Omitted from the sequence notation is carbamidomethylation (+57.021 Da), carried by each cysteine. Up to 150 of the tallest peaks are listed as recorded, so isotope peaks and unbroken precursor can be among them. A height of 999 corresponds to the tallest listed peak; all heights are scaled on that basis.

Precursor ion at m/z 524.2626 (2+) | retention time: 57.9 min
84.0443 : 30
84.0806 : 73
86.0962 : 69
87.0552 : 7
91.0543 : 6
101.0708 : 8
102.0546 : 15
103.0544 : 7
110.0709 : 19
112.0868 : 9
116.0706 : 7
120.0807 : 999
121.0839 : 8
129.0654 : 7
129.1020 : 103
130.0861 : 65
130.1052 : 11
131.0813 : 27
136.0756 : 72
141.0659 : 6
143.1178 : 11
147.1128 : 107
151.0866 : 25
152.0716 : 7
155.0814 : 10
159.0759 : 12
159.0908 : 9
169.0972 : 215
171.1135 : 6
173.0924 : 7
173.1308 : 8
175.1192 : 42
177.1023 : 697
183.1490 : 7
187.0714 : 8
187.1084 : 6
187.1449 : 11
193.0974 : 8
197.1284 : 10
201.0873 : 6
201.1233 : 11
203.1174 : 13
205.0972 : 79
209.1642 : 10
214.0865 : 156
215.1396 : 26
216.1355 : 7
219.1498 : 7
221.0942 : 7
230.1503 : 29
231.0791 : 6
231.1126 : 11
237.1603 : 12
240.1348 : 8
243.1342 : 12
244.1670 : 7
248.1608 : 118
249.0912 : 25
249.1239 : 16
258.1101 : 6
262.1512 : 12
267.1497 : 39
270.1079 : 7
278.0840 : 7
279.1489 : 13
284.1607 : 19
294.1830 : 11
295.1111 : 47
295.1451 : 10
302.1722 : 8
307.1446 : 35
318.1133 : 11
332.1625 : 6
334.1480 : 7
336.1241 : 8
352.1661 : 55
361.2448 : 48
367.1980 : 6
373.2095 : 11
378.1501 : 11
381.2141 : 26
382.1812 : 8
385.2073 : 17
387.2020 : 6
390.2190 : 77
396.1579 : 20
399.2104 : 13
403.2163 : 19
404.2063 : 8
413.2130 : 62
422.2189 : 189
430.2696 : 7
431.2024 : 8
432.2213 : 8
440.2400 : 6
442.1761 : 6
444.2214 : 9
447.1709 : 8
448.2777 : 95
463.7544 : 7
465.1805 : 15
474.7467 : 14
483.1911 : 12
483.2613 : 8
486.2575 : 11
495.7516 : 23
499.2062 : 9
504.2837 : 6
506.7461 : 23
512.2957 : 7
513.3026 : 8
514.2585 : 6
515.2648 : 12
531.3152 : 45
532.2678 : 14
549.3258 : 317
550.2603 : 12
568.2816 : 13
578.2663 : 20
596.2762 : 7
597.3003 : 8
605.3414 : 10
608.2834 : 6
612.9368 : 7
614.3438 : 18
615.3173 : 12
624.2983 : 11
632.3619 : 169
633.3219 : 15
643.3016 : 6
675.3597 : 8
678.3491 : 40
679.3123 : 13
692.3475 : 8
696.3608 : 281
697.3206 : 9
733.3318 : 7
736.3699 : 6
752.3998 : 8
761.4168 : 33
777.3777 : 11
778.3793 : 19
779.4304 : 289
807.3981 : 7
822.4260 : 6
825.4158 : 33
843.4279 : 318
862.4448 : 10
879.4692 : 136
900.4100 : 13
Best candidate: GFFM[Oxidation]TSLTK
ID confidence: firm
Mods: oxidation on M4 | Calculated monoisotopic mass: 1046.5107 Da | Precursor mass error: -0.0 ppm | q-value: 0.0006 | Protein: CAAX prenyl protease 2/Lysostaphin resistance protein A-like domain-containing protein (KIW84_043986, A0A9D4XGP5) | Protein positions: 249-257 | Observed mass: 1046.511 Da
Annotated peaks: 147.1128: y1; 248.1608: y2; 361.2448: y3; 448.2777: y4; 549.3258: y5; 696.3608: y6; 843.4279: y7; 422.2189: y7++; 495.7516: y8++; 205.0972: b2; 352.1661: b3; 499.2062: b4; 129.1020: y1-H2O; 130.0861: y1-NH3; 230.1503: y2-H2O; 430.2696: y4-H2O; 531.3152: y5-H2O; 632.3619: y6-CH4SO; 678.3491: y6-H2O; 779.4304: y7-CH4SO; 825.4158: y7-H2O; 390.2190: y7-CH4SO++; 413.2130: y7-H2O++; 463.7544: y8-CH4SO++; 736.3699: b7-CH4SO; 177.1023: a2; 187.1449: internal LT-CO; 197.1284: internal LT-H2O; 201.1233: internal SL; 215.1396: internal LT; 221.0942: internal M[Oxidation]T-CO; 231.0791: internal M[Oxidation]T-H2O; 249.0912: internal M[Oxidation]T; 267.1497: internal FF-CO; 284.1607: internal TSL-H2O; 295.1111: internal FM[Oxidation]; 295.1451: internal FF; 302.1722: internal TSL; 318.1133: internal M[Oxidation]TS-H2O; 336.1241: internal M[Oxidation]TS; 378.1501: internal FM[Oxidation]T-H2O; 396.1579: internal FM[Oxidation]T; 403.2163: internal TSLT; 483.1911: internal FM[Oxidation]TS; 84.0806: imm(K-NH3); 86.0962: imm(L/I); 120.0807: imm(F); 121.0839: imm(F) 13C; 130.1052: y1-H2O 13C

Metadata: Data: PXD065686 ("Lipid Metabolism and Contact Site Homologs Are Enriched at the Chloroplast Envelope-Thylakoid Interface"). The sample was prepared from Lathyrus oleraceus. Sample details: material: chloroplast membrane fraction; extract: sucrose gradient membrane fraction, in-gel tryptic digest. The digest was prepared with trypsin. The instrument in this experiment was Orbitrap Eclipse.